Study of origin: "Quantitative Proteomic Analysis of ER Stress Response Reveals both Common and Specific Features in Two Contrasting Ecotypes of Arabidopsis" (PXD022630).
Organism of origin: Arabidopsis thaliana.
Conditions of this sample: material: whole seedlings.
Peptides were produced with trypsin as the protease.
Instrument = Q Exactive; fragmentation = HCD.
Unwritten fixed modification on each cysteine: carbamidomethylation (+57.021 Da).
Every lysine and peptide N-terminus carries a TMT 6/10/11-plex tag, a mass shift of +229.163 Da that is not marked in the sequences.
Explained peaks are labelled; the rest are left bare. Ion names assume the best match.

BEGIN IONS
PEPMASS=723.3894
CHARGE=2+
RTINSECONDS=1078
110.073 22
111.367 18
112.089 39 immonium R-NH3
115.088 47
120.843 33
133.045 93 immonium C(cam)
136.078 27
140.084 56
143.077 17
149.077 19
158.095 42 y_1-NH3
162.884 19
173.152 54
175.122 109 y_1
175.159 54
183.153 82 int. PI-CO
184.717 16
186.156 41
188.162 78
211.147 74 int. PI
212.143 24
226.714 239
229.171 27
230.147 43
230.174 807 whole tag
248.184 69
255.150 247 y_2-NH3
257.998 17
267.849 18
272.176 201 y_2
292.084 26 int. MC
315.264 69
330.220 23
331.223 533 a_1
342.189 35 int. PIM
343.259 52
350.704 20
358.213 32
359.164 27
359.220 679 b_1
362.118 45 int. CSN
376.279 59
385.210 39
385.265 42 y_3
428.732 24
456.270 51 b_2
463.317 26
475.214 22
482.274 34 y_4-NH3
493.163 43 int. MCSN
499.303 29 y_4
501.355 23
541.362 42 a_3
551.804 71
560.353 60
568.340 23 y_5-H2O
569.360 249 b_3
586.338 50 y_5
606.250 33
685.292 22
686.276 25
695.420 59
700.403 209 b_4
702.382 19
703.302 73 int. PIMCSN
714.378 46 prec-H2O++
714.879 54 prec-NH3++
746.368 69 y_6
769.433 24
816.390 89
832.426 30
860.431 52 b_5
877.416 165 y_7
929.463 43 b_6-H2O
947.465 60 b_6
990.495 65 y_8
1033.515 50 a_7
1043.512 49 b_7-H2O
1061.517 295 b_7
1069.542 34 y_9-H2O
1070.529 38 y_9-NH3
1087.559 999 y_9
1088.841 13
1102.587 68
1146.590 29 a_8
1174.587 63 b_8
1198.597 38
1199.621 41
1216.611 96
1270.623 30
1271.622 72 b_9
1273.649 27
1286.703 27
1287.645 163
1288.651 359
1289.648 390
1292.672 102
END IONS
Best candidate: EPIMCSNIPR - firm, 99%
Formula: C58[13C]4H105N16[15N]O18S2
Mass error: +18.9 ppm
Matched intensity: 66%
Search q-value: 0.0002
Order not fixed by the main ion series: none